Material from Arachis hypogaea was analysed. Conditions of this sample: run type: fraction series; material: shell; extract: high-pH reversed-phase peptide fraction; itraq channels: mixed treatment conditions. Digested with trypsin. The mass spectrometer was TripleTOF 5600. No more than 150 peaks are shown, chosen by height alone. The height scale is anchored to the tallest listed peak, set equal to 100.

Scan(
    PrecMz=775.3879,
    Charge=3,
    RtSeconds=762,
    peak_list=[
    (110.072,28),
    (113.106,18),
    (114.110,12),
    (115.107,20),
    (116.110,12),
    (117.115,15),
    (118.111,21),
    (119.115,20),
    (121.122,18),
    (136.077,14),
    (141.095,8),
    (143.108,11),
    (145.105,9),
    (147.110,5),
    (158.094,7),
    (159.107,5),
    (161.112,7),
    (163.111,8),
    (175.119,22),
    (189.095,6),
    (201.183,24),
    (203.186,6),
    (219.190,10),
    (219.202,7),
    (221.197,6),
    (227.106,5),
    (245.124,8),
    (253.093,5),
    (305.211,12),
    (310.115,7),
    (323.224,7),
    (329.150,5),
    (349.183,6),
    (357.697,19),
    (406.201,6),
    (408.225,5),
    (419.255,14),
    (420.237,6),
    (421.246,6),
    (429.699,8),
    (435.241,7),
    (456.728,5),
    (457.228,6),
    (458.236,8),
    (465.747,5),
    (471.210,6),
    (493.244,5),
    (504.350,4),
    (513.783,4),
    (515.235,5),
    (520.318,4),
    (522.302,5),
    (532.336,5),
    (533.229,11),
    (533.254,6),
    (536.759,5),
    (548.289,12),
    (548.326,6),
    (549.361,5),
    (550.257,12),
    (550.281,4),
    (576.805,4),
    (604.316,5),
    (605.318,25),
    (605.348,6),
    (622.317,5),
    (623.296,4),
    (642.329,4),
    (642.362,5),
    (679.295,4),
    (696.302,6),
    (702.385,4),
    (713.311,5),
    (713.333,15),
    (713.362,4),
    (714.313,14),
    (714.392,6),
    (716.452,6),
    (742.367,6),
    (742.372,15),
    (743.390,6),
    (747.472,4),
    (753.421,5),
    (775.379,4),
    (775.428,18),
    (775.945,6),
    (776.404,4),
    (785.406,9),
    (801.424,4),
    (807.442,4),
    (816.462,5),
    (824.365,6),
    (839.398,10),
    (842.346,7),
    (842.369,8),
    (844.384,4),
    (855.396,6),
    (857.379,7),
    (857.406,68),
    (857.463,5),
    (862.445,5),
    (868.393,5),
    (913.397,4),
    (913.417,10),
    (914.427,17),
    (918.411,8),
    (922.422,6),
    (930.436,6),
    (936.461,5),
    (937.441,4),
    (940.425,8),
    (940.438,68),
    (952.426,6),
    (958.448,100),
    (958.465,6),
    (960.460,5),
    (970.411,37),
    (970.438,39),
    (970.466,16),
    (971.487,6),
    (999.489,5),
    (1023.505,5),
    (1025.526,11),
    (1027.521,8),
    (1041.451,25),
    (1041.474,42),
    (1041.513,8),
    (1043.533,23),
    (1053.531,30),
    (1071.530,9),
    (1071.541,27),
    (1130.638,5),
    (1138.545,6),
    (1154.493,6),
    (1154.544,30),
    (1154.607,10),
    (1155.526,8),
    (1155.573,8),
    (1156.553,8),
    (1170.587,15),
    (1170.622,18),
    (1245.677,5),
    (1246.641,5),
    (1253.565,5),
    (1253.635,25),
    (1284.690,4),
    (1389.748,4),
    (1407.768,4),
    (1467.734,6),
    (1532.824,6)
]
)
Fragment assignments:
175.119,y1
349.183,y3
406.201,y4
493.244,y5
550.257,y6
713.311,y7
842.369,y8
913.417,y9
970.411,y10
1041.451,y11
1154.544,y12
1253.635,y13
1467.734,y15
419.255,b1
548.289,b2
605.318,b3
742.372,b4
857.406,b5
958.448,b6
1071.541,b7
1170.622,b8
158.094,y1-NH3
245.124,y2-NH3
533.229,y6-NH3
696.302,y7-NH3
824.365,y8-H2O
952.426,y10-H2O
839.398,b5-H2O
940.438,b6-H2O
471.210,b6-NH3^2
1053.531,b7-H2O
576.805,b8-H2O^2
1023.505,b18-NH3^2
775.379,prec^3
253.093,int. HD
310.115,int. GHD
110.072,imm. H
136.077,imm. Y
305.211,cleaved tag
113.106,reporter
114.110,reporter
115.107,reporter
116.110,reporter
117.115,reporter
118.111,reporter
119.115,reporter
121.122,reporter
ID: (itraq8)-NEGHDTIVLAGAEYGSGSSR
Match confidence: 99%
Theoretical neutral mass: 2323.1347 Da; Matched intensity: 52%; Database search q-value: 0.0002; Precursor neutral mass: 2323.142 Da; Order taken from the database: none